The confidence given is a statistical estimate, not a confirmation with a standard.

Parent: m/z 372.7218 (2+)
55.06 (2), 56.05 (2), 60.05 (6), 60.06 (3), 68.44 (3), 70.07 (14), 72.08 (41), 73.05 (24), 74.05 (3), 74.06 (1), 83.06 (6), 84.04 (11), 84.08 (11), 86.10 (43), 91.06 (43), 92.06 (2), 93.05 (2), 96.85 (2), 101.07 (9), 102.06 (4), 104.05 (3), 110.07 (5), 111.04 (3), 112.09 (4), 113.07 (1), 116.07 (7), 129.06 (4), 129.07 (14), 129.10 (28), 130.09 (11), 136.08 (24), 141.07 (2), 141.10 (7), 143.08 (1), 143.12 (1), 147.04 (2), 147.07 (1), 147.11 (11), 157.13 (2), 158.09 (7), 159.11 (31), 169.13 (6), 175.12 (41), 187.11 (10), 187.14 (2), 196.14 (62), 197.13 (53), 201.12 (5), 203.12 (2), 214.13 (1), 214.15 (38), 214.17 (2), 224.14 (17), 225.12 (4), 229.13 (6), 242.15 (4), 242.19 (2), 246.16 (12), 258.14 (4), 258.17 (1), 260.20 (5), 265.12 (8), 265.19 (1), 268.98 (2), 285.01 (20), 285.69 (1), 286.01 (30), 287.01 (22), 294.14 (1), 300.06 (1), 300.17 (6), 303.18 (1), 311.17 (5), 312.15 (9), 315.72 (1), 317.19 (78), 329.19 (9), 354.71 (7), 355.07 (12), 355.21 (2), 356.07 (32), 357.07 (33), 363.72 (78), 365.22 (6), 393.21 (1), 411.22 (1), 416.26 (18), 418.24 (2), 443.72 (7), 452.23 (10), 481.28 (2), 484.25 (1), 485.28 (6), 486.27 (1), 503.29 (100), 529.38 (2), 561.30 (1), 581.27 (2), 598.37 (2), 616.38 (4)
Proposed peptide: QISVAAR
Match confidence: 0.99
Calculated mass: 743.4290 Da
Explained intensity: 50%
Cleavages seen: 6 of 6
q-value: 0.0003
Protein: Probable binding protein component of ABC transporter (PA4195, Q9HWI6)
Species: Pseudomonas aeruginosa
Order not fixed by the main ion series: none
Peak annotations: y1 +R at 175.12, y2 +A at 246.16, y3 +A at 317.19, y4 +V at 416.26, y5 +S at 503.29, y6 +I at 616.38, b2 +QI at 242.15, y1-NH3 at 158.09, y2-NH3 at 229.13, y3-NH3 at 300.17, y5-H2O at 485.28, y5-NH3 at 486.27, y6-H2O at 598.37, b2-H2O at 224.14, b2-NH3 at 225.12, b3-H2O at 311.17, b3-NH3 at 312.15, b4-NH3 at 411.22, b5-H2O at 481.28, a1 at 101.07, a2 at 214.15, precursor-H2O++ at 363.72, int. AA at 143.08, int. SV-CO at 159.11, int. SV at 187.11, int. IS at 201.12, int. SVA at 258.14, imm(S) at 60.05, imm(V) at 72.08, imm(Q-NH3) at 84.04, imm(L/I) at 86.10, imm(R-NH3) at 112.09

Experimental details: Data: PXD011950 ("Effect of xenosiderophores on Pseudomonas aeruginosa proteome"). Sample species: Pseudomonas aeruginosa PAO1. Conditions of this sample: strain: PAO1; material: cell lysate; medium: iron-starvation medium. The proteins were cleaved with trypsin. The spectra were recorded on Q Exactive.